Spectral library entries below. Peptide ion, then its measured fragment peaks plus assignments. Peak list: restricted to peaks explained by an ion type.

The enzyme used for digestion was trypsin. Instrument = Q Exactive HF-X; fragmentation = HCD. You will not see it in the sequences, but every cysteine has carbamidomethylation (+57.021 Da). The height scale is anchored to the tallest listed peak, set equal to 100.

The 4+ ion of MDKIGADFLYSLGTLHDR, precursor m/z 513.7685
104.055	31	immonium M
120.083	73	immonium F
136.078	100	immonium Y
171.116	5	internal IG
173.131	35	internal SL-CO
175.121	23	y1
201.126	11	internal SL
214.109	5	y3²⁺
223.111	19	internal YS-CO
233.095	6	internal YS-H2O
233.168	10	internal FL-CO
235.111	7	internal DF-CO
244.133	8	internal DK
247.079	5	b2
249.164	16	internal LY-CO
251.106	19	internal YS
261.164	5	internal FL
263.106	5	internal DF
277.158	7	internal LY
290.149	11	y2
321.176	6	y5²⁺
340.680	6	y6-H2O²⁺
346.182	10	internal LYS-H2O
349.687	26	y6²⁺
364.191	5	internal LYS
366.177	5	b7²⁺
375.176	5	b3
397.226	9	y7-H2O²⁺
406.231	32	y7²⁺
427.211	29	y3
440.743	11	y8-H2O²⁺
449.747	43	y8²⁺
488.263	7	b4
522.274	11	y14³⁺
531.280	45	y9²⁺
540.297	22	y4
587.823	7	y10²⁺
616.319	7	b6
641.345	21	y5
680.357	6	y6-H2O
681.347	4	y6-NH3
698.367	93	y6
731.350	25	b7
811.455	26	y7
878.420	27	b8
898.486	39	y8
991.506	5	b9
1061.549	11	y9
How sure: 0.99

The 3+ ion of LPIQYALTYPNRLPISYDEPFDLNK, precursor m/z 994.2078
120.083	39	immonium F
129.104	31	y1-H2O
136.078	21	immonium Y
147.115	25	y1
183.152	90	a2
187.147	45	internal LT-CO
211.147	99	b2
215.142	24	internal LT
242.153	17	internal IQ
261.160	59	y2
324.232	29	b3
339.207	77	internal PIQ
360.159	30	internal PFD
374.246	48	y3
452.294	53	b4
489.275	19	y4
502.275	22	internal PIQY
573.312	42	internal PIQYA
615.361	29	b5
686.396	41	b6
733.398	46	y6
862.446	25	y7
959.505	43	y16²⁺
960.002	58	y16²⁺ M+1
1041.039	23	y17²⁺
1041.533	37	y17²⁺ M+1
1091.564	46	y18²⁺
1148.105	35	y19²⁺
1183.626	46	y20²⁺
1184.122	81	y20²⁺ M+1
1265.161	42	y21²⁺
1265.657	100	y21²⁺ M+1
1320.683	28	y22-NH3²⁺
1329.186	28	y22²⁺
1329.681	50	y22²⁺ M+1
How sure: 0.90

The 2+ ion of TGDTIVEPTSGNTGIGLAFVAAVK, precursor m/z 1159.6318
147.115	5	y1
215.142	9	internal TI
229.121	4	internal VE
246.185	5	y2
274.107	13	b3
314.211	6	internal TIV
317.223	8	y3
330.170	4	internal DTI
357.145	24	b4-H2O
375.156	30	b4
387.192	5	internal GDTI
388.260	16	y4
460.246	22	a5
470.231	37	b5-H2O
487.331	8	y5
488.241	36	b5
558.259	4	internal PTSGNT
559.321	10	a6
569.300	18	b6-H2O
587.312	25	b6
634.403	9	y6
688.360	7	a7
698.344	27	b7-H2O
705.438	9	y7
716.356	23	b7
801.957	29	y17²⁺
866.479	4	y18²⁺
875.547	22	y9
1045.657	10	y11
1146.703	6	y12
1260.742	5	y13
1317.767	12	y14
1404.800	9	y15
1584.884	4	y17-H2O
1585.868	5	y17-NH3
1602.906	100	y17
1731.954	26	y18
How sure: 0.99

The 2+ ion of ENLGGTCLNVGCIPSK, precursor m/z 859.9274
102.057	4	a1
129.104	4	y1-H2O
130.088	2	y1-NH3
147.115	9	y1
185.095	3	internal PS
216.101	4	a2
226.086	17	b2-H2O
228.138	4	internal NL
234.149	9	y2
244.096	52	b2
313.192	6	y3-H2O
329.186	4	a3
331.202	100	y3
339.171	8	b3-H2O
357.182	13	b3
396.193	6	b4-H2O
444.288	12	y4
554.263	5	b6-H2O
572.275	2	b6
604.327	5	y5
661.344	32	y6
738.378	3	y14²⁺
760.414	10	y7
874.458	19	y8
987.545	11	y9
1040.500	6	b10-H2O
1058.505	3	b10
1147.577	14	y10
1248.619	8	y11
1305.648	10	y12
1345.650	3	y13-NH3
1362.672	21	y13
1475.754	3	y14
How sure: 0.99